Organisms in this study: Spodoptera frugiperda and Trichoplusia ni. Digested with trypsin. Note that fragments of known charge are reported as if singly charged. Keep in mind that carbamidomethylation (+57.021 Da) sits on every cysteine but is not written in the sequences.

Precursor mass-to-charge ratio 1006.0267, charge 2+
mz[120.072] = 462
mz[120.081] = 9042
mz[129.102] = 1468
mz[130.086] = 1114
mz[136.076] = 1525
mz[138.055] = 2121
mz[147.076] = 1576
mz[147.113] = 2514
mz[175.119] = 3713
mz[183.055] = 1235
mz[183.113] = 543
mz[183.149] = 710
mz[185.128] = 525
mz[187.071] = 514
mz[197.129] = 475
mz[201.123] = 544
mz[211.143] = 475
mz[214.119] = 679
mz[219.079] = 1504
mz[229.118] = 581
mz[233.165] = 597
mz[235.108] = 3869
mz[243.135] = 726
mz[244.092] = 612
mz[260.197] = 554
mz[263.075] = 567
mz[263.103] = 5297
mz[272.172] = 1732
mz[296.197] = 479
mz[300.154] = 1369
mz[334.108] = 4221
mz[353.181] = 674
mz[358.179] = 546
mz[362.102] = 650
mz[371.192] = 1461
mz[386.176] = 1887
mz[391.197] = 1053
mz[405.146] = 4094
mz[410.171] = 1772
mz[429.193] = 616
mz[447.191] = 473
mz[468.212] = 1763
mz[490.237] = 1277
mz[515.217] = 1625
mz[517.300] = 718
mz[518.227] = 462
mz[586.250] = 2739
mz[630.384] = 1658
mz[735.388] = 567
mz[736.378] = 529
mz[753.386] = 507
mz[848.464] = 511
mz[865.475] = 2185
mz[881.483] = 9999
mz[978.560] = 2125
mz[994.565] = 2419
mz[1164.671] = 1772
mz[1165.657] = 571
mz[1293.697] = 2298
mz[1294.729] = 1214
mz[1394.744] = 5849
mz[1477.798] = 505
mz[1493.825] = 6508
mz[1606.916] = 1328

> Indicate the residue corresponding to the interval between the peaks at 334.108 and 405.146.
That is a gap of 71.038, so it matches alanine (A) (residue mass 71.037).

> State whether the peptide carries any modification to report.
Yes. Mods: oxidation on M2.

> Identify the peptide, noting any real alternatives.
AM(+15.99)DAIVTESVIFTLLSER (prob. 99%)

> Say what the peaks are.
120.081: imm F
175.119: y1
183.113: VT-H2O internal
185.128: AI internal
187.071: DA internal
201.123: VT internal
219.079: b2
300.154: DAI internal
334.108: b3
391.197: y3
405.146: b4
447.191: M(+15.99)DAI internal
490.237: a5
518.227: b5
848.464: y7-NH3
865.475: y7
978.560: y8
1164.671: y10
1293.697: y11
1394.744: y12
1493.825: y13
1606.916: y14

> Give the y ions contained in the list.
y1, y3, y7, y8, y10, y11, y12, y13 and y14.

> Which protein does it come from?
Choline/ethanolamine kinase isoform X1 (LOC118280378, A0A9R0E3Q2, Spodoptera frugiperda), residues 313 to 330; the same sequence is also encoded elsewhere (other genes: 1).

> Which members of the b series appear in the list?
b2, b3, b4 and b5.